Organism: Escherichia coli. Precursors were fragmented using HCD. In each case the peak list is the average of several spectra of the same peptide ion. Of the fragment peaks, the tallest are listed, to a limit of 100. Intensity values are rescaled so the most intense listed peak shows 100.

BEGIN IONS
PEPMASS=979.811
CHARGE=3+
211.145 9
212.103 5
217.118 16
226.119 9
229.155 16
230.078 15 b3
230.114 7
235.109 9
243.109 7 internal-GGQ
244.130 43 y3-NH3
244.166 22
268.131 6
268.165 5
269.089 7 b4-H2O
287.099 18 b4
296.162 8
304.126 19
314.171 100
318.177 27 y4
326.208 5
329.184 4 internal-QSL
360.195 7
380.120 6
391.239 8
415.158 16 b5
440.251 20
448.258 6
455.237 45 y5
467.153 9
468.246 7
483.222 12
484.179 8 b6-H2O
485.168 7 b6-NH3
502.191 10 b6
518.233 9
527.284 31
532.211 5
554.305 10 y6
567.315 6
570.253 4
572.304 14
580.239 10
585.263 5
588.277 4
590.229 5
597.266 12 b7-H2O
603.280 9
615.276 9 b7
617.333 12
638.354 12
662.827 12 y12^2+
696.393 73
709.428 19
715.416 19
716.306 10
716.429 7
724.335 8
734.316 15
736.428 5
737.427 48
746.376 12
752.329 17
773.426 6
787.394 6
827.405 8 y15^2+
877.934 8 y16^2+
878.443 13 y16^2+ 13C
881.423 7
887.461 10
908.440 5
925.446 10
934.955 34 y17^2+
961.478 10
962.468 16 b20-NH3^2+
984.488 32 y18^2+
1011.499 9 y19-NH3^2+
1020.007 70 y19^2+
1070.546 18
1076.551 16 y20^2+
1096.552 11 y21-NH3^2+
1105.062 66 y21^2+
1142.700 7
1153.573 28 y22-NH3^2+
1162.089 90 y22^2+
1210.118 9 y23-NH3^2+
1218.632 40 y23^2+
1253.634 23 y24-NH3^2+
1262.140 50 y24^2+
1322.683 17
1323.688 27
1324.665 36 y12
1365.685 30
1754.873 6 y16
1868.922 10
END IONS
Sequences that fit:
  DGGGQSLNGLAVNTTLDNRGEQWVHGGGK 0.99
PTMs: none
Chemical formula: C122H193N41O44
Intensity explained: 49%
Bonds covered: 16 of 28
Residues whose order the peaks leave open: D1-G3, T15-D17, N18-W23, G26-K29